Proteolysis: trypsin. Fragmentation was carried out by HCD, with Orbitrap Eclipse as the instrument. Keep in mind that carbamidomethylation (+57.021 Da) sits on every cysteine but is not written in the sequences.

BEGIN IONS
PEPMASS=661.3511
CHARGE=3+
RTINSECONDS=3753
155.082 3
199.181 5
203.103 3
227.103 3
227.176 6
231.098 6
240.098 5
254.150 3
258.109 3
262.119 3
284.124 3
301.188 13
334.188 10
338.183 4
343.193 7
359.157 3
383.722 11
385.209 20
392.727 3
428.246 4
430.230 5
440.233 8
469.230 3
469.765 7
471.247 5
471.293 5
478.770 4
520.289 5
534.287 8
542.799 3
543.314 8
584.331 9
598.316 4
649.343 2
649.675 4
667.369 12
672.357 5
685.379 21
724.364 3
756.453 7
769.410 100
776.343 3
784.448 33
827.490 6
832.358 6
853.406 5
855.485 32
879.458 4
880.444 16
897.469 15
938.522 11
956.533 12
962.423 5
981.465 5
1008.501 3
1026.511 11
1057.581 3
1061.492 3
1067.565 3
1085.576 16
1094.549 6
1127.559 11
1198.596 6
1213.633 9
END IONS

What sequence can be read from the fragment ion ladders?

A precursor at m/z 661.3511 with charge 3+ means a neutral mass of 1981.031 Da.

For the y series, read from the C-terminus and start from water plus a proton (19.018):
y(n) 301.188: +282.170 = a gap, not read here
y(n) 430.230: +129.042 = E
y(n) 543.314: +113.084 = L/I
y(n) 672.357: +129.043 = E
y(n) 769.410: +97.053 = P
y(n) 897.469: +128.059 = Q
y(n) 1026.511: +129.042 = E
y(n) 1127.559: +101.048 = T
y(n) 1198.596: +71.037 = A
How far from the last y ion to MH+? 783.44 = a gap, not read here

Beginning at a proton (1.007), read the b ions from the N-terminus:
b(n) 471.247: +470.240 = a gap, not read here
b(n) 584.331: +113.084 = L/I
b(n) 685.379: +101.048 = T
b(n) 784.448: +99.069 = V
b(n) 855.485: +71.037 = A
b(n) 956.533: +101.048 = T
b(n) 1085.576: +129.043 = E
b(n) 1213.633: +128.057 = Q

That gives <470.240>LTVATEQPELE<282.170>; these steps do not settle the rest. L = Leu or Ile.

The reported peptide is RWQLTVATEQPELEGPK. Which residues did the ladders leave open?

470.240: RWQ, 470.239 by calculation
282.170: GPK, 282.169 by calculation
Whole peptide: calculated 1981.027 Da, measured 1981.031.

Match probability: 0.99
Ion assignments:
| m/z | ion |
|---|---|
| 155.082 | internal GP |
| 203.103 | internal TE-CO |
| 227.103 | internal PE |
| 231.098 | internal TE |
| 240.098 | internal EQ-H2O |
| 258.109 | internal EQ |
| 284.124 | internal EGP |
| 301.188 | y3 |
| 334.188 | b5-H2O^2 |
| 359.157 | internal TEQ |
| 383.722 | b6-H2O^2 |
| 385.209 | y7^2 |
| 392.727 | b6^2 |
| 428.246 | b7^2 |
| 430.230 | y4 |
| 440.233 | y8-H2O^2 |
| 469.230 | internal PELE |
| 469.765 | b8-H2O^2 |
| 471.247 | b3 |
| 478.770 | b8^2 |
| 534.287 | b9-H2O^2 |
| 543.314 | y5 |
| 584.331 | b4 |
| 598.316 | b10-H2O^2 |
| 649.343 | y12^2 |
| 667.369 | b5-H2O |
| 672.357 | y6 |
| 685.379 | b5 |
| 756.453 | a6 |
| 769.410 | y7 |
| 784.448 | b6 |
| 827.490 | a7 |
| 855.485 | b7 |
| 879.458 | y8-H2O |
| 880.444 | y8-NH3 |
| 897.469 | y8 |
| 938.522 | b8-H2O |
| 956.533 | b8 |
| 1008.501 | y9-H2O |
| 1026.511 | y9 |
| 1057.581 | a9 |
| 1067.565 | b9-H2O |
| 1085.576 | b9 |
| 1127.559 | y10 |
| 1198.596 | y11 |
| 1213.633 | b10 |
Another precursor seems to contribute: IIIQESALDYR (2+), giving b2 227.176, y2 338.183, y6 724.364, y7 853.406, y8 981.465, y9 1094.549